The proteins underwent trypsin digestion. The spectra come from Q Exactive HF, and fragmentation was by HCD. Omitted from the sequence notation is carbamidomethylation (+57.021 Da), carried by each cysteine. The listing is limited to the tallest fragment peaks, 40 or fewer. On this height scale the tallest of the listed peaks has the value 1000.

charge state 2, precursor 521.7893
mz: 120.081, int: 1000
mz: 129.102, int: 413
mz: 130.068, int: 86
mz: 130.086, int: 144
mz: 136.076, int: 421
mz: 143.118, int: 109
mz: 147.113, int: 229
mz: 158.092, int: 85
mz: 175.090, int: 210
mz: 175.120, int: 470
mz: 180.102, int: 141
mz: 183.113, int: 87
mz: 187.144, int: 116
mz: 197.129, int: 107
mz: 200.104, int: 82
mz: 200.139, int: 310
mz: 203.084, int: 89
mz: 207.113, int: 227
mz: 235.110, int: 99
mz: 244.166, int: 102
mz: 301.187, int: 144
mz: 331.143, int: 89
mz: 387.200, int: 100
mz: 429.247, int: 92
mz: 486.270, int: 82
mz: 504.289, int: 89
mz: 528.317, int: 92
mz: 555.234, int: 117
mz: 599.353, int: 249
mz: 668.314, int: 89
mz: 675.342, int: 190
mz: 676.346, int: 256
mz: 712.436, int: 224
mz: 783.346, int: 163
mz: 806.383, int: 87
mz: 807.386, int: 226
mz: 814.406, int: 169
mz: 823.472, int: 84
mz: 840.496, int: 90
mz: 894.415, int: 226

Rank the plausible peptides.
#1 MAQLAVQGPK | 0.99

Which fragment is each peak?
129.102  y1-H2O
130.086  y1-NH3
147.113  y1
175.090  a2
203.084  b2
244.166  y2
301.187  y3
331.143  b3
429.247  y4
528.317  y5
599.353  y6
712.436  y7
823.472  y8-NH3
840.496  y8

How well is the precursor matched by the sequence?
A theoretical m/z of 521.7893 puts the error at -0.1 ppm.